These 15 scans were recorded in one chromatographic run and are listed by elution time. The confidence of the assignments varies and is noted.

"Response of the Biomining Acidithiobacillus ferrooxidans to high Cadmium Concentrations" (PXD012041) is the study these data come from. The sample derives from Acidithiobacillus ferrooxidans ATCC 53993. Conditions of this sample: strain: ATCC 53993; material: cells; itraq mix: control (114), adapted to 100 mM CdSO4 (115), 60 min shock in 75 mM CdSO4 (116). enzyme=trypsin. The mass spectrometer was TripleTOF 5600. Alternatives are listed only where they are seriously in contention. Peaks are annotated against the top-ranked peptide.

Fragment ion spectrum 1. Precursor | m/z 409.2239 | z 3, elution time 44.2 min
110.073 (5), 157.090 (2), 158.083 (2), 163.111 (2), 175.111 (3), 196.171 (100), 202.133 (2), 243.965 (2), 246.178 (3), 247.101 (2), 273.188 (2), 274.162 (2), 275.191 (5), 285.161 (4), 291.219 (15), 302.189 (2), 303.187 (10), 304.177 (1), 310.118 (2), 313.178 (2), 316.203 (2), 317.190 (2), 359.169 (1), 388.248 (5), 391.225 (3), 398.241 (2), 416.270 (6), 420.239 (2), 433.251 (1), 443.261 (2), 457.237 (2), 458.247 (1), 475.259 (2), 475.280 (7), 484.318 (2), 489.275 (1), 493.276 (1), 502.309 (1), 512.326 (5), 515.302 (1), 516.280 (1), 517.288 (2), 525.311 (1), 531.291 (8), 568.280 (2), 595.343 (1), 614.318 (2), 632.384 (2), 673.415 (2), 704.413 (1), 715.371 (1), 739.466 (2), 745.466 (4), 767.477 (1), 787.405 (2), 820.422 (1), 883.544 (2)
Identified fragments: -
Rank 1: no reliable match
Precursor neutral mass: 1224.650 Da

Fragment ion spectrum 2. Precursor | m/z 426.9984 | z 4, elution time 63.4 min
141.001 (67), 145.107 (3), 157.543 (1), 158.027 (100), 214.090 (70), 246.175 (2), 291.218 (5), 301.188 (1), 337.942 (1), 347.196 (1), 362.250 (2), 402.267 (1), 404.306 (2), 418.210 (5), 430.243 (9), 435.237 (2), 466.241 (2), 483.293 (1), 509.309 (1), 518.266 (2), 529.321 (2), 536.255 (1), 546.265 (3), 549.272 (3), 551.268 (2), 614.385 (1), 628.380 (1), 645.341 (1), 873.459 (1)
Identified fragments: -
Rank 1: no reliable match
Precursor neutral mass: 1703.964 Da

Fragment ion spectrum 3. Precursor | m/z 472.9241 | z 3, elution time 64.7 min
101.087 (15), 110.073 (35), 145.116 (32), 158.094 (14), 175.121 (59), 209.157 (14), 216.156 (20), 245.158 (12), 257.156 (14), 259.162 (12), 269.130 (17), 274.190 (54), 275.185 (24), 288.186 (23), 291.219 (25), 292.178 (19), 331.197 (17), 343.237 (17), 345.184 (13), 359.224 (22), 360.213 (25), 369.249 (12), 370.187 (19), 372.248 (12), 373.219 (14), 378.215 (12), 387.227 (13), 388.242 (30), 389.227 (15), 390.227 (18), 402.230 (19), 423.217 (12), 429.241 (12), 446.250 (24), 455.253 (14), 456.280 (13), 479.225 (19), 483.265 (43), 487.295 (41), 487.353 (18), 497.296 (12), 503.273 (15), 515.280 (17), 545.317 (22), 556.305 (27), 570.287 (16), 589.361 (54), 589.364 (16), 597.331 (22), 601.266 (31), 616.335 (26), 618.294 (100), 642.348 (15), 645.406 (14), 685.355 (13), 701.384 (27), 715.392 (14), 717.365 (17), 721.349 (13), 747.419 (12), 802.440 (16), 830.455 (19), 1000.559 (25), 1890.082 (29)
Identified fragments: y1 +R 175.121, y2 +V 274.190, y9++ 515.280, b2 +[+144.1021]-SR 388.242, b3 +D 503.273, b4 +D 618.294, b5 +V 717.365, b6 +L 830.455, y1-NH3 158.094, y2-NH3 257.156, b4-NH3 601.266
Rank 1: [+144.1021]-SRDDVLVVDVR [likely, 70%]
Precursor neutral mass: 1415.750 Da

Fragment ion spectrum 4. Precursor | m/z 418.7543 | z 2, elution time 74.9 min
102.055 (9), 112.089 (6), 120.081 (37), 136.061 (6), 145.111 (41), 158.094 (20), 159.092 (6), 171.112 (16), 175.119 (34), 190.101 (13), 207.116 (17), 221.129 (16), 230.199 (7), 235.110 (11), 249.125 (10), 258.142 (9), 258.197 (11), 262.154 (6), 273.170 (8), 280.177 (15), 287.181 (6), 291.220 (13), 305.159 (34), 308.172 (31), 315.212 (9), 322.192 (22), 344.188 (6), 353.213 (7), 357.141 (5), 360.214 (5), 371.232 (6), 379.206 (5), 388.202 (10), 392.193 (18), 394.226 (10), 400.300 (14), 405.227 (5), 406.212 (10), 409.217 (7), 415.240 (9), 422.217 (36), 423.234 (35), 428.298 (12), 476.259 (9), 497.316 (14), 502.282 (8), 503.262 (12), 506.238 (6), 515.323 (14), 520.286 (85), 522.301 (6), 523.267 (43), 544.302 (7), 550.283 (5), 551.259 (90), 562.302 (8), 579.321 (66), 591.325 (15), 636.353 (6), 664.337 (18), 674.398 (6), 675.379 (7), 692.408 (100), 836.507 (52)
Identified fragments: -
Rank 1: no confident match
Precursor neutral mass: 835.494 Da

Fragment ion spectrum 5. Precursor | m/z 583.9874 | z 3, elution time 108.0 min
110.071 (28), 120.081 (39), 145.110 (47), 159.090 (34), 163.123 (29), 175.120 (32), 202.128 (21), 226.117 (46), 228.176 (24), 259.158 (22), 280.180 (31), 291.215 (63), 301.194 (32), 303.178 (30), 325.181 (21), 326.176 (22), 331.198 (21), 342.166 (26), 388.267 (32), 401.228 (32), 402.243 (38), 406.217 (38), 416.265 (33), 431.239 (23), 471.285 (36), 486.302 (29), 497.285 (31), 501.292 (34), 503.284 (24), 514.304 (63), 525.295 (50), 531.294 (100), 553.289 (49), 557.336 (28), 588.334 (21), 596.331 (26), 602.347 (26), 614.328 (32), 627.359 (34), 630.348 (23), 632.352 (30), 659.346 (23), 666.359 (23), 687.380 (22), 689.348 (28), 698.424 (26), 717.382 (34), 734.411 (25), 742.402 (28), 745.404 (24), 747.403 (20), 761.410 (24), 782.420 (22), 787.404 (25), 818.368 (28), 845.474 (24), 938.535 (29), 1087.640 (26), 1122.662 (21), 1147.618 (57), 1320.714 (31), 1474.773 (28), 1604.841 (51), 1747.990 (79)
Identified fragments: y1 +R 175.120, y4 +LNT 503.284, y5 +V 602.347, y6 +D 717.382, b1 +[+144.1021]-G 202.128, b3 +WL 501.292, b4 +E 630.348, b10 1474.773, imm. W 159.090
Rank 1: [+144.1021]-GWLEMK[+144.1021]DVLNTR [likely, 65%]
Precursor neutral mass: 1748.940 Da

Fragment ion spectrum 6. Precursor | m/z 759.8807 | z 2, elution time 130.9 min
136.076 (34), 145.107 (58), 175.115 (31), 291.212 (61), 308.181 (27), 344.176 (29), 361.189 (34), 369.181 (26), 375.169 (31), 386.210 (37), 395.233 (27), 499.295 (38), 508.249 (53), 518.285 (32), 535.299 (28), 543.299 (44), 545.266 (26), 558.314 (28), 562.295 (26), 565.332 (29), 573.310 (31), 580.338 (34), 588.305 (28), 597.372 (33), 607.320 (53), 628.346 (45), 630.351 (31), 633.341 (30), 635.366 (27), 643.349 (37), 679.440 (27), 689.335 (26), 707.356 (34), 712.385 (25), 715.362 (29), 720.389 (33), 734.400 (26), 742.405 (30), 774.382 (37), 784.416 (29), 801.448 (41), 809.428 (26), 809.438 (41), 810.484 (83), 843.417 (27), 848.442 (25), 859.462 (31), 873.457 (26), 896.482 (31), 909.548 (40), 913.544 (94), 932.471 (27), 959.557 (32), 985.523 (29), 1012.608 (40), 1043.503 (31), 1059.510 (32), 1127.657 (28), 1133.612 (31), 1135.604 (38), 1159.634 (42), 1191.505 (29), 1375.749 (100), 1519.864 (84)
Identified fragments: -
Rank 1: unidentified
Precursor neutral mass: 1517.747 Da

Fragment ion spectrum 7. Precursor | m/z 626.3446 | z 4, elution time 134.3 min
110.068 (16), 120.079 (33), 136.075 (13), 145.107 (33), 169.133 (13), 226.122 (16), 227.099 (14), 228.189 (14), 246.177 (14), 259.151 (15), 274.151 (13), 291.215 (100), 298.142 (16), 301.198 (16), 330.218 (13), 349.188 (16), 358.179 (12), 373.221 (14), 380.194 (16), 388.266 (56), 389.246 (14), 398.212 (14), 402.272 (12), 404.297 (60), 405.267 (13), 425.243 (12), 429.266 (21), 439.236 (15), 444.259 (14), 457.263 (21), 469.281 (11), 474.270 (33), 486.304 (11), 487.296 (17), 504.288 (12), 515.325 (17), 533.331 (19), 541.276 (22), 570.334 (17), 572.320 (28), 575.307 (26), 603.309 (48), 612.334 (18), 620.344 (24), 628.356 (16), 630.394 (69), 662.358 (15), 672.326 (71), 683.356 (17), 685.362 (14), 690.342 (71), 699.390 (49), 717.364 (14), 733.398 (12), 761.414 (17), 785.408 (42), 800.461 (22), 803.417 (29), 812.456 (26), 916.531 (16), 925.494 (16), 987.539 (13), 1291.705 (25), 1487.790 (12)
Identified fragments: -
Rank 1: no peptide assigned
Precursor neutral mass: 2501.349 Da

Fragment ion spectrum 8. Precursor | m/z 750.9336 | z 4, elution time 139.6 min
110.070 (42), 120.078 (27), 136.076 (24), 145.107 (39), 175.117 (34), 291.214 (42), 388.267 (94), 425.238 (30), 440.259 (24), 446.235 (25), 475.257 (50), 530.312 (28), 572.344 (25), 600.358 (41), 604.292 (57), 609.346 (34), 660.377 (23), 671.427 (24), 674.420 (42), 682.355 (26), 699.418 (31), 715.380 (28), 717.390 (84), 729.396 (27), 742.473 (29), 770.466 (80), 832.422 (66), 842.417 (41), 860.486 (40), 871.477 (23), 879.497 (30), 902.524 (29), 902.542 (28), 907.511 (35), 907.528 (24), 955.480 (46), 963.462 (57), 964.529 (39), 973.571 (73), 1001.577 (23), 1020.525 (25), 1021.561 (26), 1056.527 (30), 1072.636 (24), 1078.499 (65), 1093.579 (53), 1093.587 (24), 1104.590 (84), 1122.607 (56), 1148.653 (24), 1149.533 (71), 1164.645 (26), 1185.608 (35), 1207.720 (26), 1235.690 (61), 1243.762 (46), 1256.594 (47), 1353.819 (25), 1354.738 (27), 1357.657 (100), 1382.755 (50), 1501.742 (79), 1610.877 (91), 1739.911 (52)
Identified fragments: -
Rank 1: unknown
Precursor neutral mass: 2999.705 Da

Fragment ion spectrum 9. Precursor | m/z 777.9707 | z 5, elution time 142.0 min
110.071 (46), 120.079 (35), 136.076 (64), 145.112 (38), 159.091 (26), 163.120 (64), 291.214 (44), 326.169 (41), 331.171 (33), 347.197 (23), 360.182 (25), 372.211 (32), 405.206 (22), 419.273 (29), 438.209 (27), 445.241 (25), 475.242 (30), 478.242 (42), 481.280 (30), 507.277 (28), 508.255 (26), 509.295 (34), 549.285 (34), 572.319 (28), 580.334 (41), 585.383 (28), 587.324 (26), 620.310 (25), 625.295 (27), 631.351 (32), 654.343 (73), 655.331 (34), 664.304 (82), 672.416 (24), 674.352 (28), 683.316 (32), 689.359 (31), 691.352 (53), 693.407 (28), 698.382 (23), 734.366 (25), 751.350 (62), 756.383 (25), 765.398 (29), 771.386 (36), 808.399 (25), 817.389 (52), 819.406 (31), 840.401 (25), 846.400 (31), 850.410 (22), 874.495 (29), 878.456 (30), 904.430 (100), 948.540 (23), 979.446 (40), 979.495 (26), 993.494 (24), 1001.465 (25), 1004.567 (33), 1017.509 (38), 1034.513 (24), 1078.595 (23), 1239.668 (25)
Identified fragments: -
Rank 1: none found
Precursor neutral mass: 3884.817 Da

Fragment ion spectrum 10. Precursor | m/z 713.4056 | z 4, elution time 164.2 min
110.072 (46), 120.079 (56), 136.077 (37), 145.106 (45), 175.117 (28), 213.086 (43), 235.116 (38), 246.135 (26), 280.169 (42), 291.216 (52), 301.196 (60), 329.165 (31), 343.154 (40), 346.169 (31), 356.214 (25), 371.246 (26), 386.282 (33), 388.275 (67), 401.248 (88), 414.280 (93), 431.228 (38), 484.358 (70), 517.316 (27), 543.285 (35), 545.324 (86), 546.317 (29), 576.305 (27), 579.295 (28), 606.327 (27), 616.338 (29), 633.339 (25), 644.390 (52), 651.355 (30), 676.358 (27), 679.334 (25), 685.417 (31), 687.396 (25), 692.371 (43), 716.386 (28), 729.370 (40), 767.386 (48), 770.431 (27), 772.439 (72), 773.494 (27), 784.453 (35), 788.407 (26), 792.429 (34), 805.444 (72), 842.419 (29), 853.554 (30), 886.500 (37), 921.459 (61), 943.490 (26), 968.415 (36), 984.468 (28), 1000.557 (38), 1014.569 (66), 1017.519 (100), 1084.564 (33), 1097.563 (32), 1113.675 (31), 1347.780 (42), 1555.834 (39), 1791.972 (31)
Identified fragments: y1 +R 175.117, y6 767.386, y8 +GP 921.459, b3 +[+144.1021]-LLL 484.358, b7 853.554, imm. H 110.072, imm. F 120.079, imm. Y 136.077
Rank 1: [+144.1021]-LLLIAGQPLHEPIVQYGPFVMNTR [long shot, 25%]; alternatively [+144.1021]-VAEWDPHTRPIVSEVGGK[+144.1021]ISLK[+144.1021] [long shot, 5%]
The evidence is split between these peptides.
Precursor neutral mass: 2849.593 Da
Another precursor seems to contribute: [+144.1021]-VGIMVAGLEVPHAHVHLIPMNAIPDLNFANAR/5 at m/z 713.00, with b2 301.196, b3 414.280, b5 644.390, b9 1014.569, b14 1555.834, b16 1791.972

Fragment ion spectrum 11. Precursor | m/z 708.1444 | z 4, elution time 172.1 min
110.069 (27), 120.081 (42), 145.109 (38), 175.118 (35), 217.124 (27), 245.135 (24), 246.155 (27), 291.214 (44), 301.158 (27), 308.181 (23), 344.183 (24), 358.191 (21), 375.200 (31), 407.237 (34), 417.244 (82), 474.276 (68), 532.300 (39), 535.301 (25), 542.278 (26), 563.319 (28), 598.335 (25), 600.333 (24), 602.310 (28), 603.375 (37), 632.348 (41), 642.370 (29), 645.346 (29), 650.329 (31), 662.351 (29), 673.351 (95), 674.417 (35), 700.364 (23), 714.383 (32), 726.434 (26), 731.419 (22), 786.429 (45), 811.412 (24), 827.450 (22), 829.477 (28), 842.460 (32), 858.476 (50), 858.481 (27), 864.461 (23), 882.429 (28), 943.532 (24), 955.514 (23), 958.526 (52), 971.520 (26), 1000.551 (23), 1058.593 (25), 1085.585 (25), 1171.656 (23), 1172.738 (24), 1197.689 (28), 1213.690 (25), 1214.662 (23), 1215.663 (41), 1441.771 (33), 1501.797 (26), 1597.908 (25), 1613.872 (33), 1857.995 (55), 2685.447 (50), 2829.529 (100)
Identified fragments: y1 +R 175.118, y3 +IE 417.244, y5 +LD 645.346, y7 +AL 829.477, y8 +E 958.526, y10 +RV 1213.690, y14 1613.872, y16 +PF 1857.995, b1 +[+144.1021]-T 246.155, b2 +E 375.200, b3 +V 474.276, b6 +IRD 858.481, b9 +IPF 1215.663, b16++ 1000.551, b21+++ 842.460, y10-H2O++ 598.335, b5-NH3 726.434, b9-H2O 1197.689, imm. F 120.081, whole tag 145.109
Rank 1: [+144.1021]-TEVIRDIPFLATDRVEALLDIER selected as M+1 [very likely, 90%]
Cleavages seen: 13 of 22
Precursor neutral mass: 2828.548 Da (M+1 peak)

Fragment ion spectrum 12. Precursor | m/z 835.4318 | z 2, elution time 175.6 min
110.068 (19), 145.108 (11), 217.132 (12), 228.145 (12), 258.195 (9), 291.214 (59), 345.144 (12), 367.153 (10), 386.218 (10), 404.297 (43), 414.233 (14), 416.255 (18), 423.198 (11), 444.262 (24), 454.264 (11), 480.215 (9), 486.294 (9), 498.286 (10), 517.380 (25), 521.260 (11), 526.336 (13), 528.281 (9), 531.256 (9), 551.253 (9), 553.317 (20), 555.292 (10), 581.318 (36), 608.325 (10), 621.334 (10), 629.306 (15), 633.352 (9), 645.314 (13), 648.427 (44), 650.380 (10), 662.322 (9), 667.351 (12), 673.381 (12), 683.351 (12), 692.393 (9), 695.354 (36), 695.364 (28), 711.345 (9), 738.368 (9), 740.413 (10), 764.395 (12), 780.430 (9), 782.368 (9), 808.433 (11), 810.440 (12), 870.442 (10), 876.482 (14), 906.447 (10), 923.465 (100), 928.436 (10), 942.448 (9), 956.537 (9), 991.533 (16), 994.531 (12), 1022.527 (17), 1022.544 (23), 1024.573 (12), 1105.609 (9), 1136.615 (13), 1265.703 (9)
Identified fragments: -
Rank 1: unknown
Precursor neutral mass: 1668.849 Da

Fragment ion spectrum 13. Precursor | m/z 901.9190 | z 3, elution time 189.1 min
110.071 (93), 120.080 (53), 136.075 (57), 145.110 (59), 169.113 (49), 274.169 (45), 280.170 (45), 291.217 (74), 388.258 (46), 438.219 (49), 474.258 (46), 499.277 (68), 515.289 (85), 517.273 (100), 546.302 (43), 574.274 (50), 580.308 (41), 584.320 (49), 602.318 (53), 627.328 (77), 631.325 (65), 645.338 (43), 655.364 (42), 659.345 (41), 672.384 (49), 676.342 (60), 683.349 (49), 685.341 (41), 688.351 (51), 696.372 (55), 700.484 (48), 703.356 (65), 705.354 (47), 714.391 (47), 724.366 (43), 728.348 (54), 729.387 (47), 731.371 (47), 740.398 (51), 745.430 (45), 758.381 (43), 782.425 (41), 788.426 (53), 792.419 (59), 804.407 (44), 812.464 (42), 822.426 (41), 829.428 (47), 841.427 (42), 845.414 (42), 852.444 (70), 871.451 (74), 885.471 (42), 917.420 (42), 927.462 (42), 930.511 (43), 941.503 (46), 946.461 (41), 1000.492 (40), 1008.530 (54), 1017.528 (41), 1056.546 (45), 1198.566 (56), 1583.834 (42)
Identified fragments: -
Rank 1: unidentified
Precursor neutral mass: 2702.735 Da

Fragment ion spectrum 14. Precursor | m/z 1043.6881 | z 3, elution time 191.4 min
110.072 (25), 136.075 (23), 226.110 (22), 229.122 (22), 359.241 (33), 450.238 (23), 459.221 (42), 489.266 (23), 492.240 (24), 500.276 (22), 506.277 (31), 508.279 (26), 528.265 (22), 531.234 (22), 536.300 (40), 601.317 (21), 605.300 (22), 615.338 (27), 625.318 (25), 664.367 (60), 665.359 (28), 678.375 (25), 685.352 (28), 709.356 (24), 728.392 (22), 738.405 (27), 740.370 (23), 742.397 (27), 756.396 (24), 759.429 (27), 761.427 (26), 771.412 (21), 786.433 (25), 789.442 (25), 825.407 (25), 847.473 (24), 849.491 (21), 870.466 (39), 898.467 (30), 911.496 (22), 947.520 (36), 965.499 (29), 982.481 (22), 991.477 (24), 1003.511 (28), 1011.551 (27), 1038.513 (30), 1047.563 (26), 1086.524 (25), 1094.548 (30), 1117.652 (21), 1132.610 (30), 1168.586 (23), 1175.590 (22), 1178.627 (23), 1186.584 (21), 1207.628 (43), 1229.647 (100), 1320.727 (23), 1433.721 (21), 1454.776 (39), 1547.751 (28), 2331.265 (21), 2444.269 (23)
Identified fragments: -
Rank 1: none found
Precursor neutral mass: 3128.042 Da

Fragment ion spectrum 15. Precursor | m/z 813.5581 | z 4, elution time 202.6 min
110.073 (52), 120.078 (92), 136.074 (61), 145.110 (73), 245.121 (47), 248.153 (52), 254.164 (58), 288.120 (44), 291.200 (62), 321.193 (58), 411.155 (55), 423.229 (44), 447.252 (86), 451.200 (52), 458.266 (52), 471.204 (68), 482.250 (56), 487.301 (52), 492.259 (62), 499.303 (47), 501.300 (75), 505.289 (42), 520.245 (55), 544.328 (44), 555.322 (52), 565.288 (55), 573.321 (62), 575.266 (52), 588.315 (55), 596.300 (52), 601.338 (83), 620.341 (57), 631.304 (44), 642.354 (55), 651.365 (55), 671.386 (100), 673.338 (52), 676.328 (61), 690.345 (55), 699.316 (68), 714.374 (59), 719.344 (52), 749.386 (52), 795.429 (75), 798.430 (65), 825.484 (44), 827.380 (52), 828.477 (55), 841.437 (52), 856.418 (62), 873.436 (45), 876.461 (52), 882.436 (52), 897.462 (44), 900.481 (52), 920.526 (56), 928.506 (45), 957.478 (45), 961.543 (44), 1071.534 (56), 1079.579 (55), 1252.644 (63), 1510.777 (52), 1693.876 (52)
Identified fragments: -
Rank 1: none found
Precursor neutral mass: 3250.203 Da